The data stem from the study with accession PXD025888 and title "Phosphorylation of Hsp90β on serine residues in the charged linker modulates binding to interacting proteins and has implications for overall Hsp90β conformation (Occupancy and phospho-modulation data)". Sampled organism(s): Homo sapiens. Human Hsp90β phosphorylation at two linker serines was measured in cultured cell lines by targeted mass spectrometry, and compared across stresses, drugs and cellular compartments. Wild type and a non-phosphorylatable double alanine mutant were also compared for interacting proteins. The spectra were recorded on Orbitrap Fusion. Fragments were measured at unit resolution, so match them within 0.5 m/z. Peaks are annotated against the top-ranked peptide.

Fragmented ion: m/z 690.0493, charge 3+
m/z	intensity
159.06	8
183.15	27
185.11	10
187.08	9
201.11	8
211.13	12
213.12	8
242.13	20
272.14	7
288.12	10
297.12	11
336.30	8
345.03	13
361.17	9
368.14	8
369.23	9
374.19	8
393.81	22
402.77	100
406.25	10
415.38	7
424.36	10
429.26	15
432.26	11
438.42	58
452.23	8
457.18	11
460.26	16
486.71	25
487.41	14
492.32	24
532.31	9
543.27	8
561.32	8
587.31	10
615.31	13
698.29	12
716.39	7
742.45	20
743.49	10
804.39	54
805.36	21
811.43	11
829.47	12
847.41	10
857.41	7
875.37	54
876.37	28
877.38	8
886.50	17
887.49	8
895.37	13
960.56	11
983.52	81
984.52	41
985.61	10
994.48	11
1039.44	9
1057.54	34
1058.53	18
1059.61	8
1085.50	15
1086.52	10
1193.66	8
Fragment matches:
369.23 → y3 +TIK[Label:13C(6)15N(2)]
185.11 → y3(2+)
532.31 → y4 +Y
742.45 → y6 +PL
829.47 → y7 +S
415.38 → y7(2+)
886.50 → y8 +G
983.52 → y9 +P
492.32 → y9(2+)
1193.66 → y11 +PI
361.17 → b3 +R[Label:13C(6)15N(4)]GH
460.26 → b4 +V
561.32 → b5 +T
804.39 → b7 +QD
402.77 → b7(2+)
875.37 → b8 +A
438.42 → b8(2+)
486.71 → b9(2+) +P
1085.50 → b10 +I
811.43 → y7-H2O
857.41 → b8-H2O
432.26 → a4
847.41 → a8
743.49 → y6 iso1
805.36 → b7 iso1
876.37 → b8 iso1
887.49 → y8 iso1
984.52 → y9 iso1
1086.52 → b10 iso1
Proposed peptide: R[Label:13C(6)15N(4)]GHVTQDAPIPGSPLYTIK[Label:13C(6)15N(2)] 0.99
Formula: C80[13C]12H148N20[15N]6O27
Calculated mass: 2067.1232 Da
From protein: 116 kDa U5 small nuclear ribonucleoprotein component (EFTUD2, Q15029)
Protein's organism: Homo sapiens
Observed mass: 2067.126 Da
Order not fixed by the main ion series: R1-H3, Q6-D7, P14-L15, T17-K19